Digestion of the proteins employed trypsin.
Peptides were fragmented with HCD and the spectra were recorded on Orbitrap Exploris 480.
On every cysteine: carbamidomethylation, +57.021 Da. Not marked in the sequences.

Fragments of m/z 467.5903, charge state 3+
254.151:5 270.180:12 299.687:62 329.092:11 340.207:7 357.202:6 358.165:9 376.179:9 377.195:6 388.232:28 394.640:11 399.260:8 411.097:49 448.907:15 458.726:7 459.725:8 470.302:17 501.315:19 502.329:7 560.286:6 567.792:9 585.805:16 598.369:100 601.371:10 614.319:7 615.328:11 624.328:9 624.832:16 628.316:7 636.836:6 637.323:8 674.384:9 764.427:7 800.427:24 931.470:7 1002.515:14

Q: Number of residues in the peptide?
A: 13 residues.

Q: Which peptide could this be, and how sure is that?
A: SLVVAMSDPLNVR
Match confidence: confident

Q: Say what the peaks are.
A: 388.232 [y3+]; 501.315 [y4+]; 598.369 [y5+]; 299.687 [y5++]; 357.202 [y6++]; 800.427 [y7+]; 931.470 [y8+]; 1002.515 [y9+]; 399.260 [b4+]; 470.302 [b5+]; 270.180 [internal VVA]